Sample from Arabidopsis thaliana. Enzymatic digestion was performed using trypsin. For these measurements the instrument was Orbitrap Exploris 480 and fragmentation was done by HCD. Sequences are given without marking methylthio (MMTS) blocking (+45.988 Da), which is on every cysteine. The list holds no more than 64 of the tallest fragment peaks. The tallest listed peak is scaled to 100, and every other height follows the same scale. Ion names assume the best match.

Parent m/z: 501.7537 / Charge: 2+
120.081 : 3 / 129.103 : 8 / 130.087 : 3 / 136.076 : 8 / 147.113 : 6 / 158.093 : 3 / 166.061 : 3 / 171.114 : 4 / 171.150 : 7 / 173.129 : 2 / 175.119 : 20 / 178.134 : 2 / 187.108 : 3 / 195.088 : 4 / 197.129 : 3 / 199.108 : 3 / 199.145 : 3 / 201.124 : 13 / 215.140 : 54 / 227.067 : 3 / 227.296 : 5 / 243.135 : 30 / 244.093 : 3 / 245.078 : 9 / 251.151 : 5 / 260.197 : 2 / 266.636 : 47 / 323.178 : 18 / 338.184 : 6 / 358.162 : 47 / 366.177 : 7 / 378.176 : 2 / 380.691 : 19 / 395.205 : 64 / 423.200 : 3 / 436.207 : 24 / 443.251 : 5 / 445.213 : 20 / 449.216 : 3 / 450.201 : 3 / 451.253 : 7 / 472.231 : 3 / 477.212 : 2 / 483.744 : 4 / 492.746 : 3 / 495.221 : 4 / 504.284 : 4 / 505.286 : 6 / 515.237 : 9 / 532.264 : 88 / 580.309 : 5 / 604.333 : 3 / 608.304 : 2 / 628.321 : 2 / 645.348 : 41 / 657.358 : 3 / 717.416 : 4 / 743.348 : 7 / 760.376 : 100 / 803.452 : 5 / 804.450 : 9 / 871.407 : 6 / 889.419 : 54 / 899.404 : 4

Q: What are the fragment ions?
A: 175.119 -> y1 +R | 338.184 -> y2 +Y | 395.205 -> y3 +G | 532.264 -> y4 +H | 266.636 -> y4++ | 645.348 -> y5 +I | 323.178 -> y5++ | 760.376 -> y6 +D | 380.691 -> y6++ | 889.419 -> y7 +E | 445.213 -> y7++ | 243.135 -> b2 +LE | 358.162 -> b3 +D | 608.304 -> b5 +IH | 158.093 -> y1-NH3 | 378.176 -> y3-NH3 | 515.237 -> y4-NH3 | 628.321 -> y5-NH3 | 743.348 -> y6-NH3 | 871.407 -> y7-H2O | 436.207 -> y7-H2O++ | 215.140 -> a2 | 580.309 -> a5 | 492.746 -> precursor-H2O++ | 195.088 -> int HG | 227.067 -> int ED-H2O | 245.078 -> int ED | 251.151 -> int IH | 366.177 -> int DIH | 423.200 -> int DIHG | 495.221 -> int EDIH | 136.076 -> immonium Y

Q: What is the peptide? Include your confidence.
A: {"LEDIHGYR": "very strong"}

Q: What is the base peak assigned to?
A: The peak at m/z 760.376 is assigned to y6, which represents the last 6 residues (DIHGYR), charge 1+.